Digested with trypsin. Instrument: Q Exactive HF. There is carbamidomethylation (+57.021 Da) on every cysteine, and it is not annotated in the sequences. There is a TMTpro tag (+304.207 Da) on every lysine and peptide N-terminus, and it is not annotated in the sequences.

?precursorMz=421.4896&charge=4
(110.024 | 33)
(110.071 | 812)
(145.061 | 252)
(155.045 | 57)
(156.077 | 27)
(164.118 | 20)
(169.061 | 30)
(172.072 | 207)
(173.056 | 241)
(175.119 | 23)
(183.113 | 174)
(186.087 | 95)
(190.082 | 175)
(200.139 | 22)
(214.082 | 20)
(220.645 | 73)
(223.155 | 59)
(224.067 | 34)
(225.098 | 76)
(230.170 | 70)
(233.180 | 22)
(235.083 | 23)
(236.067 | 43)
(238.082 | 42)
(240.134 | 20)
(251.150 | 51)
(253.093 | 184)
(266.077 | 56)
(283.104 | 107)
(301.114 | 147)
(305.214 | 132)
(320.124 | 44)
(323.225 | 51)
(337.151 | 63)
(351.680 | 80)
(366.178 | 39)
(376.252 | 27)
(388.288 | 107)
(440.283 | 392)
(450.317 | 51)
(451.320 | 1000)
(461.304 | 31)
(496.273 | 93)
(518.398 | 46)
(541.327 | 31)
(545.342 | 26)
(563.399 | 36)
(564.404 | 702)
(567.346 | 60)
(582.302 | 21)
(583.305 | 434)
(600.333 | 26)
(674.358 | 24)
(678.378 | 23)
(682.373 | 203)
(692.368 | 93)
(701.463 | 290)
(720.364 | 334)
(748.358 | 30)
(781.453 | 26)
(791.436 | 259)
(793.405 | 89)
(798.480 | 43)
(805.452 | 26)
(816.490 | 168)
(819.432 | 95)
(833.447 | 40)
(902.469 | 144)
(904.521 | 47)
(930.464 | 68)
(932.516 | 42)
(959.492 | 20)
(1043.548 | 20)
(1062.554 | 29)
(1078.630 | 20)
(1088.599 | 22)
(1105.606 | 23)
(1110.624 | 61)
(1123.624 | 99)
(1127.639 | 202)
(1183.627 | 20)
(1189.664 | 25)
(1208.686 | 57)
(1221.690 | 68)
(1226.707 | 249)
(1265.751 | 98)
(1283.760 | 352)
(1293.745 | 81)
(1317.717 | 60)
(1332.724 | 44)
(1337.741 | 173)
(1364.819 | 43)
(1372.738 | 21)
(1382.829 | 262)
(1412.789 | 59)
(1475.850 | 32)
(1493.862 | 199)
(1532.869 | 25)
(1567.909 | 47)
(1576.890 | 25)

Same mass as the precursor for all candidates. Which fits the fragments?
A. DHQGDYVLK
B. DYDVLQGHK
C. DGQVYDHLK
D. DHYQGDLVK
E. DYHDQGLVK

Candidate C: DGQVYDHLK.

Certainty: 98%
What each peak is:
110.071: immonium H
305.214: tag ion
366.178: internal-DHL
451.320: y1
564.404: y2
701.463: y3
798.480: y4-H2O
816.490: y4
1078.630: y6
1189.664: y7-NH3